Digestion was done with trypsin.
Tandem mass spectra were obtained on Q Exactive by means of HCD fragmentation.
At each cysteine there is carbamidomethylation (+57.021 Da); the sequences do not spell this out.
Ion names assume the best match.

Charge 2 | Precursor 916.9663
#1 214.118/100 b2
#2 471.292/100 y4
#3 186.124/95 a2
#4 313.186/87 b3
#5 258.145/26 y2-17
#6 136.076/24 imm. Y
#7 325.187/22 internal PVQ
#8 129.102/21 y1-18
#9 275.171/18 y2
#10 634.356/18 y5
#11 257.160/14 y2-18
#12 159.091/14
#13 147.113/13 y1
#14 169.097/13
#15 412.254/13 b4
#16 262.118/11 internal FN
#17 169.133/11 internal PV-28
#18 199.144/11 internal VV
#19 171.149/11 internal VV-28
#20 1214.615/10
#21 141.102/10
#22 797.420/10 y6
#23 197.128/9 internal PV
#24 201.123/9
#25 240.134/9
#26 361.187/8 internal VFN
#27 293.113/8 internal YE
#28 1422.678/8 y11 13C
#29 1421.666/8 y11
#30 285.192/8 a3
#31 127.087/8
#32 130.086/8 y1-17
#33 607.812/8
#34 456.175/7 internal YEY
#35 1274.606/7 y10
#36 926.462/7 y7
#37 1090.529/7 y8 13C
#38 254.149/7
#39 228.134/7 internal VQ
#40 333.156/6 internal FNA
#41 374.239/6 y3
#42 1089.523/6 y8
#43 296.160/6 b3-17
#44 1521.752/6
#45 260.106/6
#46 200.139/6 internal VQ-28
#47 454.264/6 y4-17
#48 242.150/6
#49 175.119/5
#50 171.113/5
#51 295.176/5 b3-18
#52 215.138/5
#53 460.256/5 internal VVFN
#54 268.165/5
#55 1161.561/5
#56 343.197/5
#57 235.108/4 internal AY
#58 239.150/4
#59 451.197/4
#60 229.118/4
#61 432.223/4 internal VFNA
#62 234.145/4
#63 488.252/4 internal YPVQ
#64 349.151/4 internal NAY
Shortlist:
1) NVVVFNAYEYYPVQK	near certain, 99%
Modifications: none; Monoisotopic mass: 1831.9145 Da; Error: +1.9 ppm; Bond coverage: 12 of 14; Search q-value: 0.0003; Measured neutral mass: 1831.918 Da; Stretches of unproven order: N1-V2, N6-A7